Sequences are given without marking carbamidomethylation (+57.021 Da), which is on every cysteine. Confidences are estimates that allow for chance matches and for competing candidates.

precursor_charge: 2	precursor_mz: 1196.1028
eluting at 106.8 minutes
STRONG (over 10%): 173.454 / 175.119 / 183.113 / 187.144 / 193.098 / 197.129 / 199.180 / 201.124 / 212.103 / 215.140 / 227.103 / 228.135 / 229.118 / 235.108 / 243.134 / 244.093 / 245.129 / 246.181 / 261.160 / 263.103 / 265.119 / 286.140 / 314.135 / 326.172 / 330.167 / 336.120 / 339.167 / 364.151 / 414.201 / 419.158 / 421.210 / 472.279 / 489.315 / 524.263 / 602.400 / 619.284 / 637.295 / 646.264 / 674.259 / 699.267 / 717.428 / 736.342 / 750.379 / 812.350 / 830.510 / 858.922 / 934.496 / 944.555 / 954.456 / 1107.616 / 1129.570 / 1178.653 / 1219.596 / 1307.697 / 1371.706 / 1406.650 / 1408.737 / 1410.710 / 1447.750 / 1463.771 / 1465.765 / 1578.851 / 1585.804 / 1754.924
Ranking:
1. IDGYTDFIGTEAYNLDLSVKR at M+1	90%
PTMs: none | Neutral mass: 2390.191 Da (M+1 peak)
Annotation: [(175.12, "y(1)"), (489.32, "y(4)"), (602.40, "y(5)"), (717.43, "y(6)"), (830.51, "y(7)"), (944.56, "y(8)"), (1107.62, "y(9)"), (1178.65, "y(10)"), (1307.70, "y(11)"), (1408.74, "y(12)"), (1465.77, "y(13)"), (1578.85, "y(14)"), (229.12, "b(2)"), (286.14, "b(3)"), (812.35, "b(7)"), (1447.75, "y(13)-H2O"), (201.12, "a(2)"), (336.12, "internal-DGY"), (364.15, "internal-TDF")]

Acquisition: The material is from Fusobacterium nucleatum subsp. nucleatum ATCC 23726. Sample details: strain: ATCC 23726; material: cells; genome: NZ_CP028109.1. Cleaved with trypsin. The measurements used Orbitrap Fusion as the mass spectrometer and HCD for fragmentation.